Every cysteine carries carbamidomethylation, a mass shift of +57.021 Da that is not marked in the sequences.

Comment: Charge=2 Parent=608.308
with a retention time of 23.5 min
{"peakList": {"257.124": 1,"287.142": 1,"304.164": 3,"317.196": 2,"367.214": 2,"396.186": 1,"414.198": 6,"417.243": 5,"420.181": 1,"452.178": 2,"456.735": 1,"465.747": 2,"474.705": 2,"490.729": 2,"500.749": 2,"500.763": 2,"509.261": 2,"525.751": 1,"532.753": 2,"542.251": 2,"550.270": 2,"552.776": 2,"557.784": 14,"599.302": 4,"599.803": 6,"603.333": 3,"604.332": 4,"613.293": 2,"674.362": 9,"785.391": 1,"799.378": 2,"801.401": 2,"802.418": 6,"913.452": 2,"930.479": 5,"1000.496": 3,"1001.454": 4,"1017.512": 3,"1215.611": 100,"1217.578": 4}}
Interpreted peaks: 304.164: y2 +ER, 417.243: y3 +L, 603.333: y4 +W, 674.362: y5 +A, 802.418: y6 +Q, 930.479: y7 +Q, 465.747: y7^2+, 1017.512: y8 +S, 509.261: y8^2+, 557.784: y9^2+ +P, 414.198: b4, 542.251: b5 +Q, 613.293: b6 +A, 799.378: b7 +W, 785.391: y6-NH3, 913.452: y7-NH3, 456.735: y7-H2O^2+, 1000.496: y8-NH3, 500.749: y8-NH3^2+, 396.186: b4-H2O, 599.302: parent-H2O^2+, 599.803: parent-NH3^2+, 1215.611: parent
Putative peptide: TPSQQAWLER
Confidence: 0.99
Mods: none | Elemental formula: C53H82N16O17 | Calculated mass: 1214.6044 Da | Explained intensity: 84%

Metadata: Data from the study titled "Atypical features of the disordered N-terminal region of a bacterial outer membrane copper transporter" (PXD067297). The sample analysed here came from Caulobacter vibrioides NA1000. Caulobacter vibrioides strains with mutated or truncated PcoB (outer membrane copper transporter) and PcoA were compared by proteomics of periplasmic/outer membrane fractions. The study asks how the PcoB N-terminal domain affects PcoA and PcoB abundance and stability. Recorded for this sample: strain: NA1000; medium: PYE. Enzymatic digestion was performed using trypsin. Acquired on timsTOF Pro.